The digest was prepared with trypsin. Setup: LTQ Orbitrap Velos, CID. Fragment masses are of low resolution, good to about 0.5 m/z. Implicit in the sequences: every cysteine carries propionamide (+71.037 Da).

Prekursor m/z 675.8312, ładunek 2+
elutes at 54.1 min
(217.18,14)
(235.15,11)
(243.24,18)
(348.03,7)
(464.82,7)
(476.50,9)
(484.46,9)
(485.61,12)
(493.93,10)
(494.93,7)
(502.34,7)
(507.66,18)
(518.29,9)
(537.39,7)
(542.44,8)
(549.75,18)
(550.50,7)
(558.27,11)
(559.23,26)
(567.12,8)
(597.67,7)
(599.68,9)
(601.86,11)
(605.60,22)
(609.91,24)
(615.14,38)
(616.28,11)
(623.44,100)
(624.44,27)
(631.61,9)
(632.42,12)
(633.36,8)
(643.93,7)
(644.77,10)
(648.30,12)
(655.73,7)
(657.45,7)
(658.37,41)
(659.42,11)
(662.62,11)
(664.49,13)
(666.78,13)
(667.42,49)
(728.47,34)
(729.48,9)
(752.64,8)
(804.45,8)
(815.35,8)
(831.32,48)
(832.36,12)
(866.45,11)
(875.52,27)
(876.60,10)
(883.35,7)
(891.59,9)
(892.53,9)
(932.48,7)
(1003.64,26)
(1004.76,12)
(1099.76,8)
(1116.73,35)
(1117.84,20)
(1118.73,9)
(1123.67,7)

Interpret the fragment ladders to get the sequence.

Precursor at m/z 675.8312 and 2+, hence neutral mass 1349.648 Da.

For the y series, read from the C-terminus and start from water plus a proton (19.018):
y2 235.15: +216.13 = a gap that fits D + T, or E + S (order open)
y? 476.50: +241.35 = a gap that fits K/Q + L/I (order open)
y? 623.44: +146.94 = F
y? 752.64: +129.20 = E
y? 1123.67: +371.03 = an unassigned stretch
Remaining mass between the last y ion and MH+: 226.99 = a gap that fits A + R, or K/Q + V, or L/I + N (order open)

The b ladder begins at 1.007 (a proton) and is read from the N-terminus:
b? 484.46: +483.45 = an unassigned stretch
b? 728.47: +244.01 = a gap that fits D + E, or F + P, or L/I + M, or M(+15.99) + P (order open)
b? 875.52: +147.05 = F
b? 932.48: +56.96 = G
b? 1003.64: +71.16 = A
b? 1116.73: +113.09 = L/I
Delta (MH+ - H2O - last b): 215.91 = a gap that fits D + T, or E + S (order open)

From b 484.46, y 1123.67 and the neutral mass: 256.47 = maybe K/Q + K/Q
From b 484.46, y 752.64 and the neutral mass: 114.56 = D

The steps fix [gap 226.99][gap 256.47]DEFGAL[gap 216.13], where a mass stands for residues that they leave open. L is written for L/I.

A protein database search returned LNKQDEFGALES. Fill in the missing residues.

LN accounts for the 226.99 gap (calc. 227.127).
KQ accounts for the 256.47 gap (calc. 256.154).
ES accounts for the 216.13 gap (calc. 216.075).
Its calculated mass is 1349.646 Da, and the precursor gives 1349.648.

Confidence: near certain, 99%
Ions assigned:
217.18	y(2)-18
235.15	y(2)
476.50	y(5)
484.46	b(4)
502.34	b(9)(2+)
623.44	y(6)
624.44	y(6) M+1
728.47	b(6)
729.48	b(6) M+1
752.64	y(7)
875.52	b(7)
876.60	b(7) M+1
932.48	b(8)
1003.64	b(9)
1004.76	b(9) M+1
1099.76	b(10)-17
1116.73	b(10)
1117.84	b(10) M+1
1123.67	y(10)